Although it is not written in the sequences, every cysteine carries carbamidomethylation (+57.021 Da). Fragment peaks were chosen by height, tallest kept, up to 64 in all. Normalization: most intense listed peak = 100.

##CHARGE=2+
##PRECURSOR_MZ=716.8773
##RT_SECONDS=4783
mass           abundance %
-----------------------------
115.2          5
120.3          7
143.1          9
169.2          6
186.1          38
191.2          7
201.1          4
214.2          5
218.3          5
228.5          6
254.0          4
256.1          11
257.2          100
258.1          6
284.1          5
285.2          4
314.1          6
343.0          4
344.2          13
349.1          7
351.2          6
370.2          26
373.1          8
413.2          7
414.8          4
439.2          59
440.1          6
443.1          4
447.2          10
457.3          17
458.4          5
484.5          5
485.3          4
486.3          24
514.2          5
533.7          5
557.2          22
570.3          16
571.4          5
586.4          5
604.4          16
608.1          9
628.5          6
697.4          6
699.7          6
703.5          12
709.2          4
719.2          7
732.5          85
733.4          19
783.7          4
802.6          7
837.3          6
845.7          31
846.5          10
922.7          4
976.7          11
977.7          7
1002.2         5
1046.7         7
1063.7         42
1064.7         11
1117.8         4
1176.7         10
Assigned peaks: 218.3 = y2 +AK, 447.2 = y5 +TGA, 732.5 = y8 +PTS, 845.7 = y9 +I, 976.7 = y10 +M, 1063.7 = y11 +S, 1176.7 = y12 +L, 115.2 = b1 +[+43.0058]-A, 186.1 = b2 +A, 257.2 = b3 +A, 370.2 = b4 +L, 457.3 = b5 +S, 201.1 = y2-NH3, 1046.7 = y11-NH3, 439.2 = b5-H2O, 570.3 = b6-H2O, 440.1 = b5-H2O 13C, 458.4 = b5 13C, 571.4 = b6-H2O 13C, 733.4 = y8 13C, 846.5 = y9 13C, 977.7 = y10 13C, 1064.7 = y11 13C
Candidates:
* [+43.0058]-AAALSMIPTSTGAAK (90%)
Chemical formula: C60H105N17O21S
Share of listed intensity explained: 64%
Backbone bonds with an ion: 9 of 14
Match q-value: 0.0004

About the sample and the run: Source organism: Methylorubrum extorquens PA1. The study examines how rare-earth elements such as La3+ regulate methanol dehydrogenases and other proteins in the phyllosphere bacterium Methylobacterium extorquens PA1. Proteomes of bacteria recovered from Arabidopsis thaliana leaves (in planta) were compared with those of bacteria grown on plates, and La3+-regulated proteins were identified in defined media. Conditions of this sample: strain: PA1; material: bacterial cells. Protease: trypsin. Data were collected with HCD fragmentation on Orbitrap Fusion. Fragment tolerance: 0.5 m/z.